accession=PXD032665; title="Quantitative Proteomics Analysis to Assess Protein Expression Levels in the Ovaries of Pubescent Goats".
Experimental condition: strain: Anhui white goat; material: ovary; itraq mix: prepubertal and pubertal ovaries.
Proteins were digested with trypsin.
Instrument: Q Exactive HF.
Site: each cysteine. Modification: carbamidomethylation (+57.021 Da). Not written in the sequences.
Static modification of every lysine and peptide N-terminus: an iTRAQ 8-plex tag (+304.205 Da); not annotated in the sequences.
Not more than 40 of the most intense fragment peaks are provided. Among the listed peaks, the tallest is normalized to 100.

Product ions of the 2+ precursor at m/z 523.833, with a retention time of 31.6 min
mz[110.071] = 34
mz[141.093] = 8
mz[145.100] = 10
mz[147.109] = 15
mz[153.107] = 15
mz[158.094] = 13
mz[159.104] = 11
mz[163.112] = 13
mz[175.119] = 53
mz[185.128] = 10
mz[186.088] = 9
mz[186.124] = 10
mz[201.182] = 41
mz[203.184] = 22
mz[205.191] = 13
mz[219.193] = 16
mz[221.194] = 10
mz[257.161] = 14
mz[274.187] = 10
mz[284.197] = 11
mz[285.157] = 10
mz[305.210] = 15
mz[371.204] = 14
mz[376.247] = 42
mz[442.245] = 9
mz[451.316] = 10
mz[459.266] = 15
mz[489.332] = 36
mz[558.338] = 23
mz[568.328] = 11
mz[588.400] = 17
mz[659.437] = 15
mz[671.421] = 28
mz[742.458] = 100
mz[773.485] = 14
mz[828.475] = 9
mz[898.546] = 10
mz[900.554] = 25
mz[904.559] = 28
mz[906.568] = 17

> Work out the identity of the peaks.
158.094: y1-17; 175.119: y1; 257.161: y2-17; 274.187: y2; 284.197: LVA internal; 285.157: VAN internal; 305.210: whole tag; 371.204: y3-17; 376.247: b1; 442.245: y4-17; 459.266: y4; 489.332: b2; 558.338: y5; 588.400: b3; 659.437: b4; 671.421: y6; 773.485: b5

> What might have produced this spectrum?
ALVANVR (firm)

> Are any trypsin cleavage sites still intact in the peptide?
Zero missed sites.

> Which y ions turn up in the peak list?
y1, y2, y4, y5 and y6.